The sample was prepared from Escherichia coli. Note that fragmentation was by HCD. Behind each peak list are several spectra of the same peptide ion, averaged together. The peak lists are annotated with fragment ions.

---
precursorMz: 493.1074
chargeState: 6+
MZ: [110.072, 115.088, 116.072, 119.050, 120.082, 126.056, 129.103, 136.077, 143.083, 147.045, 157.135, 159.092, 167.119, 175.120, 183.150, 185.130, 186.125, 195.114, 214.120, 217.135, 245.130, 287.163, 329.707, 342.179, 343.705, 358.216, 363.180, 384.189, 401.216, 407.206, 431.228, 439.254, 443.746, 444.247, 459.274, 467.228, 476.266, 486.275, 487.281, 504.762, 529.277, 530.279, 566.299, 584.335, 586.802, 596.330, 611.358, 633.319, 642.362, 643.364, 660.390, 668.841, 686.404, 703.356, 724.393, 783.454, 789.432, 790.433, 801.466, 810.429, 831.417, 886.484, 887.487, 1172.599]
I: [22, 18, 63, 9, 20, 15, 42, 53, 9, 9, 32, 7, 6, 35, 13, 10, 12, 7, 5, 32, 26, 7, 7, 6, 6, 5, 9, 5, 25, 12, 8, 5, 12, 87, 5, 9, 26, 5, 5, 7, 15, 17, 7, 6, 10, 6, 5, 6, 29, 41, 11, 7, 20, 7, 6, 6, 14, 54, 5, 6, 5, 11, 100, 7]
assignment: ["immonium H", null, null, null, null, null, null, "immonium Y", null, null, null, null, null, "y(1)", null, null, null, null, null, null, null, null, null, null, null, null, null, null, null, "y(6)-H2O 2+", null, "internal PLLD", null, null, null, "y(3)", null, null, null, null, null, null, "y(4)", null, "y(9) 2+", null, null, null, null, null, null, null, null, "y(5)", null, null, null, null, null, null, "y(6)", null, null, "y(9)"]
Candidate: YGSSRLPGKPLLDIVGKPMIQHVYER
Probability: 0.90
Mods: none
Share of listed intensity explained: 16%
Order not fixed by the main ion series: Y1-K17, P18-I20, Y24-E25